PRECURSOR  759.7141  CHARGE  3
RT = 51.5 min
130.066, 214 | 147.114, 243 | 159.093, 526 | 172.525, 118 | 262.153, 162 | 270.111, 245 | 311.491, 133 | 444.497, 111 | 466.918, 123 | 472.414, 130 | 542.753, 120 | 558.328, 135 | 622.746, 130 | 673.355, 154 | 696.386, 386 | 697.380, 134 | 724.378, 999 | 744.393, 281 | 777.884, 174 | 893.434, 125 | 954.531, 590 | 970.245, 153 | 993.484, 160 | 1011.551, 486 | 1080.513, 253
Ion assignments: 147.114 -> y1, 558.328 -> y5, 673.355 -> y6, 744.393 -> y7, 954.531 -> y9, 1011.551 -> y10, 724.378 -> b7, 993.484 -> b10, 1080.513 -> b11, 696.386 -> a7, 270.111 -> PGD internal, 159.093 -> imm. W
Match: (carb)-DRAGPALPGDSWGPLADNPTVK
Estimated confidence: 0.25

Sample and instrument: Biological source: Trichoplusia ni. Protease for the digest: trypsin. The instrument in this experiment was Orbitrap Exploris 480; ions were fragmented by HCD.